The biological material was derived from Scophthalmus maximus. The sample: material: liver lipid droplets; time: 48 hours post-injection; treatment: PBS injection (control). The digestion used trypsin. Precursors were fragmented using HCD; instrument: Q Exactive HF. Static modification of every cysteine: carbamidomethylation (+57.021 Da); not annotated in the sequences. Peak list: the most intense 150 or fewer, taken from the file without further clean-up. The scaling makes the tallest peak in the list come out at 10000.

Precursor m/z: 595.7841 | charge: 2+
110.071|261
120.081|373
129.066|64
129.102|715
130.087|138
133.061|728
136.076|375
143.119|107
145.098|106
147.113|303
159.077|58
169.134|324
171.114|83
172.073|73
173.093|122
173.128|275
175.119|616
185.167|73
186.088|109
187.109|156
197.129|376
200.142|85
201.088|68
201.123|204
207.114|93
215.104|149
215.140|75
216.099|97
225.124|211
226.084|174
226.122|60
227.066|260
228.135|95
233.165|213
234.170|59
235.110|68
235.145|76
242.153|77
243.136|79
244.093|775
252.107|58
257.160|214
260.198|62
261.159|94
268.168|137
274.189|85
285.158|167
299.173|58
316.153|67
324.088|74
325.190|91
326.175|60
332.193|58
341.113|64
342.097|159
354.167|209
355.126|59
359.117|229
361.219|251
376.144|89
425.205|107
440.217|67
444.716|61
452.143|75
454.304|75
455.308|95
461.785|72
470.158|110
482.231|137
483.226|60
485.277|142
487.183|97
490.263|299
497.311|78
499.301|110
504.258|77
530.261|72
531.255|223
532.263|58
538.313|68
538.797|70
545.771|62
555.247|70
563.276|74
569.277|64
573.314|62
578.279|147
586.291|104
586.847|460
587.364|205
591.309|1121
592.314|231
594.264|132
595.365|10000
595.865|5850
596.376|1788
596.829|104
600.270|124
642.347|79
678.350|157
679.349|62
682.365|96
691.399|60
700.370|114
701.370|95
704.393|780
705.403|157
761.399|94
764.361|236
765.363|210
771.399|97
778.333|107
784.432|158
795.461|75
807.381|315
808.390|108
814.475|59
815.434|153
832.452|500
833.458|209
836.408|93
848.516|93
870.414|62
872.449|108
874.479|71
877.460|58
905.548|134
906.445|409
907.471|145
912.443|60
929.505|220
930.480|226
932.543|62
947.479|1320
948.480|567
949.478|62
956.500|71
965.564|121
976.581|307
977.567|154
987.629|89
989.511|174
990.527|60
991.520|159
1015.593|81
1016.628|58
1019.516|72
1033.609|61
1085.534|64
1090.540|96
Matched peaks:
y1 175.119
y2 274.189
y3 361.219
y4 490.263
y5 591.309
y6 704.393
y7 832.452
y8 947.479
b2 244.093
b3 359.117
b4 487.183
y2-NH3 257.160
y7-NH3 815.434
b2-H2O 226.084
b2-NH3 227.066
b3-H2O 341.113
b3-NH3 342.097
a2 216.099
internal ESV 316.153
y5 M+1 592.314
y6 M+1 705.403
y7 M+1 833.458
y8 M+1 948.480
y8 M+2 949.478
Ranked matches: {"DQDQLTESVR": "very high"}
PTMs: none; Calculated monoisotopic mass: 1189.5575 Da; Mass error: -3.2 ppm; Explained intensity: 20%; Bonds covered: 8 of 9; Precursor neutral mass: 1189.554 Da